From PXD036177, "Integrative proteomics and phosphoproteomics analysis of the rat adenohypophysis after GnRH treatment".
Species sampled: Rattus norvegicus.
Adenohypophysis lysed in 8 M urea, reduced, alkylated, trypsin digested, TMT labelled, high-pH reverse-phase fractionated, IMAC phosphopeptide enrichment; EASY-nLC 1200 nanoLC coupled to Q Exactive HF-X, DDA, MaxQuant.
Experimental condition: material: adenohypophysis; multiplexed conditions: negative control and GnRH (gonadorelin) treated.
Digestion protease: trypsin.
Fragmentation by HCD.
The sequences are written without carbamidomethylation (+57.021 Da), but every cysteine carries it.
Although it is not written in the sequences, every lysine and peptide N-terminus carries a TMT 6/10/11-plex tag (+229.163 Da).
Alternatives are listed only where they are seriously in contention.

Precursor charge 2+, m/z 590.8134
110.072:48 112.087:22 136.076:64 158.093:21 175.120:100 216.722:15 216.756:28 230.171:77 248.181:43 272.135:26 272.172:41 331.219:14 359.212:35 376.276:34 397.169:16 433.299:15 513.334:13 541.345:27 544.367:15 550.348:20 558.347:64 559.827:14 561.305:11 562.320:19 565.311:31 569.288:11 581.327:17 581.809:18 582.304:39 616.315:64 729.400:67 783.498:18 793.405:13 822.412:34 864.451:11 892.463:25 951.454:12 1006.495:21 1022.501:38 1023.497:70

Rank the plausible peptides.
EAGELYNR
Reliability: 0.99

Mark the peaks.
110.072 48 unassigned
112.087 22 imm. R-NH3
136.076 64 imm. Y
158.093 21 y1-NH3
175.120 100 y1
216.722 15 unassigned
216.756 28 unassigned
230.171 77 intact tag
248.181 43 unassigned
272.135 26 y2-NH3
272.172 41 unassigned
331.219 14 a1
359.212 35 b1
376.276 34 unassigned
397.169 16 unassigned
433.299 15 unassigned
513.334 13 unassigned
541.345 27 unassigned
544.367 15 unassigned
550.348 20 unassigned
558.347 64 unassigned
559.827 14 unassigned
561.305 11 unassigned
562.320 19 unassigned
565.311 31 y4
569.288 11 unassigned
581.327 17 unassigned
581.809 18 precursor-H2O++
582.304 39 precursor-NH3++
616.315 64 b4
729.400 67 b5
783.498 18 unassigned
793.405 13 unassigned
822.412 34 y7
864.451 11 unassigned
892.463 25 b6
951.454 12 unassigned
1006.495 21 unassigned
1022.501 38 unassigned
1023.497 70 unassigned

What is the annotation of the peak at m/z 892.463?
Assignment for m/z 892.463: b6, i.e. the first 6 residues (EAGELY), charge 1+.

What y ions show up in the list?
y1, y4 and y7.

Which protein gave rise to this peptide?
Protein RRP5 homolog (Pdcd11, D3ZNI3), residues 1714 to 1721.

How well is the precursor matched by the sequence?
Since the calculated m/z is 590.8116, the error works out to +3.0 ppm.